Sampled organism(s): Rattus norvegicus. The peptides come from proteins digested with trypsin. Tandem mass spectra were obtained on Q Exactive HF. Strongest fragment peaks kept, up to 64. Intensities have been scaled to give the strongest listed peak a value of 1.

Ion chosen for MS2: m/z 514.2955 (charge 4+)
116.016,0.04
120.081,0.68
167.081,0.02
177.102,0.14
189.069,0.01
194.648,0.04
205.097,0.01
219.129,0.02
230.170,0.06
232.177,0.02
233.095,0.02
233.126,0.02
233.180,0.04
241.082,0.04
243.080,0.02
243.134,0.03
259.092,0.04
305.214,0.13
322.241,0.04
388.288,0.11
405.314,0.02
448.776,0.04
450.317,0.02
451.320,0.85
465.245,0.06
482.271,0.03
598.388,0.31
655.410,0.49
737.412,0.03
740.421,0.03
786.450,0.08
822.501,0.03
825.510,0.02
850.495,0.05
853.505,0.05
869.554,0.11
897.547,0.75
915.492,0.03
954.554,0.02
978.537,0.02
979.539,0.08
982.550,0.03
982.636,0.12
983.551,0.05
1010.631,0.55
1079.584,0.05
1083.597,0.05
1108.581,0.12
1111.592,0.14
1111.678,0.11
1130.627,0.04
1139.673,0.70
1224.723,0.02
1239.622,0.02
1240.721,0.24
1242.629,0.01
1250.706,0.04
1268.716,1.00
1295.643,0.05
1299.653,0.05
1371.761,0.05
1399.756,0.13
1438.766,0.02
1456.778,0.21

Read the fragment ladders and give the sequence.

Converting the precursor at m/z 514.2955 (4+) to neutral mass gives 2053.153 Da.

y series, read from the C-terminus, beginning at water plus a proton (19.018):
y1 451.320: +432.302 = K(+304.21)
y2 598.388: +147.068 = F
y3 655.410: +57.022 = G
y4 786.450: +131.040 = M
y5 915.492: +129.042 = E
Delta mass, final y ion to intact peptide (MH+): 1138.67 = a stretch of undetermined residues

b ladder, starting at 1.007 for a proton, read from the N-terminus:
b1 465.245: +464.238 = C(+57.02) with the terminal +304.21
b2 897.547: +432.302 = K(+304.21)
b3 1010.631: +113.084 = L/I
b4 1139.673: +129.042 = E
b5 1268.716: +129.043 = E
b6 1399.756: +131.040 = M
b7 1456.778: +57.022 = G
Mass difference, last b ion to MH+ minus H2O: 579.37 = tentatively F + K(+304.21), order unknown

The matched peptide reads (tmtpro)-C(cam)K(tmtpro)LEEMGFK(tmtpro) and has a calculated mass of 2053.152 Da. Telling L from I takes more than these masses.

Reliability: 0.99
Assigned peaks: 120.08 [F immonium], 177.10 [int GF-CO], 189.07 [int MG], 205.10 [int GF], 241.08 [int EE-H2O], 243.13 [int LE], 259.09 [int EE], 305.21 [tag ion], 451.32 [y1], 465.25 [b1], 598.39 [y2], 655.41 [y3], 786.45 [y4], 869.55 [a2], 897.55 [b2], 915.49 [y5], 982.64 [a3], 1010.63 [b3], 1111.68 [a4], 1139.67 [b4], 1240.72 [a5], 1250.71 [b5-H2O], 1268.72 [b5], 1371.76 [a6], 1399.76 [b6], 1438.77 [b7-H2O], 1456.78 [b7]